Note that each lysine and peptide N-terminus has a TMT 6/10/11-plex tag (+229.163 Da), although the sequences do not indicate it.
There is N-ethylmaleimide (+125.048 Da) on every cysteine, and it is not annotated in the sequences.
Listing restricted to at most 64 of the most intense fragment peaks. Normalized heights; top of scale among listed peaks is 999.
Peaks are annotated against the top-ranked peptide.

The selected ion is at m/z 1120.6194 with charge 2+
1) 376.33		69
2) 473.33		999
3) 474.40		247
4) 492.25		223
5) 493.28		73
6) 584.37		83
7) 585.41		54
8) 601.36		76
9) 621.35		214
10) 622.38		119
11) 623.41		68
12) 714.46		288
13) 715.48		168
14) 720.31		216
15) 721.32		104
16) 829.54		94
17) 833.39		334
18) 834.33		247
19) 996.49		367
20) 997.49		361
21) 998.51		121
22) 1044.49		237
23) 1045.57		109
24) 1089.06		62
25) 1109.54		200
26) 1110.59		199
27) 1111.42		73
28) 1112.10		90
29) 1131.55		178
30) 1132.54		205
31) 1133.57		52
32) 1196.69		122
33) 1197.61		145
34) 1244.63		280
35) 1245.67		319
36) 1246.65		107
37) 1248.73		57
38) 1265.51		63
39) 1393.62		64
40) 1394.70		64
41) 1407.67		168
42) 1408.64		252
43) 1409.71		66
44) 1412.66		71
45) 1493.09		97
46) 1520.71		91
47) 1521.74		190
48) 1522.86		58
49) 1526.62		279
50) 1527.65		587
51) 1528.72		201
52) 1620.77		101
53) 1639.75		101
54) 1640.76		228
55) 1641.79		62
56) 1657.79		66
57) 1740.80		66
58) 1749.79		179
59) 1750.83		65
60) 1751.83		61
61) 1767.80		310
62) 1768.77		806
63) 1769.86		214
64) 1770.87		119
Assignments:
y1 376.33
y2 473.33
y3 601.36
y4 714.46
y5 829.54
y7 1044.49
y8 1131.55
y9 1244.63
y10 1407.67
y11 1520.71
b2 492.25
b3 621.35
b4 720.31
b5 833.39
b6 996.49
b7 1109.54
b8 1196.69
b11 1526.62
b12 1639.75
b13 1767.80
y3-NH3 584.37
b9-H2O 1265.51
b10-H2O 1393.62
b13-H2O 1749.79
y2+i 474.40
b2+i 493.28
y4+i 715.48
b4+i 721.32
y7+i 1045.57
Rank 1: FDEVLYLSSQDLQPK - 99%
Mods: only the fixed ones; Elemental formula: C97[13C]8H164N20[15N]2O31; Calculated monoisotopic mass: 2239.2142 Da; Share of listed intensity explained: 51%; Observed mass: 2239.224 Da

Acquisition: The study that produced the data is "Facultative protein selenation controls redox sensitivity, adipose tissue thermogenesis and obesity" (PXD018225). Species of origin: Mus musculus. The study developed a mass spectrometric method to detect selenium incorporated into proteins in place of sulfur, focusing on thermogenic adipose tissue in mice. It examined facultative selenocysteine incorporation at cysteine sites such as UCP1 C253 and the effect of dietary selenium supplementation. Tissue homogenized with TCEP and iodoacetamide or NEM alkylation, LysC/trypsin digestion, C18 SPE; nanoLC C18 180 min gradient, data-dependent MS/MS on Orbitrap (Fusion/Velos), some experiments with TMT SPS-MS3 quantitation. Proteins were subjected to digestion with trypsin. Instrument used: LTQ Orbitrap Velos. Fragmentation used: CID. Fragments were measured at unit resolution, so match them within 0.5 m/z.